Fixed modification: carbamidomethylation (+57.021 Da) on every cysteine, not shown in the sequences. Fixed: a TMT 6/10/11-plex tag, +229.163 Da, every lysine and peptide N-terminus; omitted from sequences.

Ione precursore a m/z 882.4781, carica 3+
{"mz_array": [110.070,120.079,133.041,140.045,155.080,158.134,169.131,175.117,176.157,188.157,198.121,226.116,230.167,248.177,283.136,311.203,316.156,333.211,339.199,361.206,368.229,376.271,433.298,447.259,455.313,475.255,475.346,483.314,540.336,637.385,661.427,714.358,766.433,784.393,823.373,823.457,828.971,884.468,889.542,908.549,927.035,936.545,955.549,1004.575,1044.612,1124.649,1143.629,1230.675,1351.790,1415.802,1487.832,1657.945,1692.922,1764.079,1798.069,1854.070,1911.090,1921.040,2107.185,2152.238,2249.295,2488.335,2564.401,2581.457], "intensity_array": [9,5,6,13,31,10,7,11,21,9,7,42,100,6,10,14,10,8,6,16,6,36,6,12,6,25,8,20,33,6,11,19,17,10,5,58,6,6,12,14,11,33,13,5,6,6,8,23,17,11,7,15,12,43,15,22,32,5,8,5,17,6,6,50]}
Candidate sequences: {"MNPM[+15.9949]EPLKPEDVEWVK": "secure"}
Formula: C111[13C]12H196N23[15N]3O33S2 | Calculated monoisotopic mass: 2644.4213 Da | Precursor error: -3.3 ppm | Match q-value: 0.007 | Stretches of unproven order: P3-E5, P6-K8, P9-E10, V12-E13
Peaks accounted for:
376.271: y1
475.255: b2
1230.675: y8
1351.790: b8-CH4SO
361.206: b1
1798.069: y11
955.549: y12-NH3++
447.259: a2
1692.922: b11-CH4SO
889.542: y5
661.427: y3
1415.802: b8
784.393: b5-CH4SO
475.346: y2
333.211: a1
1921.040: b13-CH4SO
1004.575: y6

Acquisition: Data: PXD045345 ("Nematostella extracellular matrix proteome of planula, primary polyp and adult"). Sampled organism(s): Nematostella vectensis. Conditions of this sample: material: decellularized mesoglea (extracellular matrix). The protease here was trypsin. The measurements were made on Q Exactive.